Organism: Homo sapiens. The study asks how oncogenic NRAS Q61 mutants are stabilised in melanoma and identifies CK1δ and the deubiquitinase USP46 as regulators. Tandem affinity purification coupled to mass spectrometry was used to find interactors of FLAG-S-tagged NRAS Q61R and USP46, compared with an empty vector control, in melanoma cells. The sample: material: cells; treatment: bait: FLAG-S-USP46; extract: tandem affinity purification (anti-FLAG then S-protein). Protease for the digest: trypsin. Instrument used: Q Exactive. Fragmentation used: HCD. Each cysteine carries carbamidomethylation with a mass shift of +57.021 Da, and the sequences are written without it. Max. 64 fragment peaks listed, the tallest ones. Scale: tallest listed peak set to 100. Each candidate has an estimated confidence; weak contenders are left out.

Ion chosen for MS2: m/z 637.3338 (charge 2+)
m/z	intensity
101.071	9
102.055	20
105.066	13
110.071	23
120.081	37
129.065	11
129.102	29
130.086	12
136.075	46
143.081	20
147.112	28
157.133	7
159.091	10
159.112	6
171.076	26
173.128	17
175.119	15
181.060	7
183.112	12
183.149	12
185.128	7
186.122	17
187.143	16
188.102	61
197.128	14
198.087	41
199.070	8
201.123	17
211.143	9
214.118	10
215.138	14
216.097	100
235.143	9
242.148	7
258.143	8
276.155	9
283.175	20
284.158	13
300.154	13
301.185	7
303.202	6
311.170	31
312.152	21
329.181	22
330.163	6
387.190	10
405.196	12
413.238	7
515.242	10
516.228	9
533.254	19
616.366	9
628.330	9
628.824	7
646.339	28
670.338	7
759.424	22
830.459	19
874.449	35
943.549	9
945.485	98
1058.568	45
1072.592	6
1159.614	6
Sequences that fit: {"NTIADILQEEK": "almost certain, 99%"}
Elemental formula: C54H92N14O21 | Precursor mass error: -2.4 ppm | Explained intensity: 66% | Bonds covered: 10 of 10 | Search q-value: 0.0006 | Peptide ends: one end was not made by the enzyme | Order not fixed by the main ion series: none
Explained peaks:
y1: 147.11
y2: 276.16
y3: 405.20
y4: 533.25
y5: 646.34
y6: 759.42
y7: 874.45
y8: 945.49
y9: 1058.57
y10: 1159.61
b2: 216.10
b3: 329.18
b5: 515.24
b6: 628.33
y1-H2O: 129.10
y1-NH3: 130.09
y2-H2O: 258.14
y3-H2O: 387.19
y4-NH3: 516.23
b2-H2O: 198.09
b2-NH3: 199.07
b3-H2O: 311.17
b3-NH3: 312.15
a2: 188.10
a3: 301.19
parent-NH3++: 628.82
internal-IA-CO: 157.13
internal-IA: 185.13
internal-TI-CO: 187.14
internal-TI-H2O: 197.13
internal-TI: 215.14
internal-LQ: 242.15
internal-IAD: 300.15
internal-IADI: 413.24
Q immonium: 101.07
E immonium: 102.06